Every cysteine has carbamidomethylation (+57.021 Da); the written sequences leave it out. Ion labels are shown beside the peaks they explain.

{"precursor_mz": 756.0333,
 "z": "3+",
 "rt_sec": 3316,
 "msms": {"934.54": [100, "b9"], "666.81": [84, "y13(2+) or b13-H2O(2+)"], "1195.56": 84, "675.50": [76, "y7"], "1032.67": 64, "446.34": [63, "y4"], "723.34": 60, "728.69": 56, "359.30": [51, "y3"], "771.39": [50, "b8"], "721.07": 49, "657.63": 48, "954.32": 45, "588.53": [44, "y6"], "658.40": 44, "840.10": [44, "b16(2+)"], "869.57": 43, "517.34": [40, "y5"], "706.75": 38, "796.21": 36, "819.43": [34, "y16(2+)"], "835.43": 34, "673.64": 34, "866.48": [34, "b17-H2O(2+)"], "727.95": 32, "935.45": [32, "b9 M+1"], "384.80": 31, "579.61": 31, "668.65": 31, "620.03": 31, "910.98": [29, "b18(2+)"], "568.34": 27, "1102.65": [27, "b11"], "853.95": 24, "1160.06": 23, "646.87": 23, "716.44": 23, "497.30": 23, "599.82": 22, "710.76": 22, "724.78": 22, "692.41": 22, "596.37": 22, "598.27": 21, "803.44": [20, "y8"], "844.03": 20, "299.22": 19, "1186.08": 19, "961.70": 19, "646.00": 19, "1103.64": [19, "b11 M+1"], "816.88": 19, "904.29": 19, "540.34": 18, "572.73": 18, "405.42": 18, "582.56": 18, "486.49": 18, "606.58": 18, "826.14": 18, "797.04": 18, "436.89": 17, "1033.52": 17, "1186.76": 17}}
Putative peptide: VPDGIM[Oxidation]AAYPATM[Oxidation]LQSAASPSR
Match confidence: fairly confident, 90%
PTMs: oxidation on M6 and oxidation on M13
Chemical formula: C96H156N26O33S2
Monoisotopic mass: 2265.0770 Da
Error: +0.5 ppm
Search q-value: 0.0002
Observed mass: 2265.078 Da

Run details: Organism: Sus scrofa domesticus. Experimental condition: strain: Pietrain; material: ejaculated spermatozoa; health: mature fertile; fraction: gel band 3; extract: SDS extraction, SDS-PAGE in-gel tryptic digest. Protein digestion was performed with trypsin. Acquisition details: instrument LTQ Orbitrap Velos, fragmentation CID. Fragment m/z values are accurate only to about 0.5.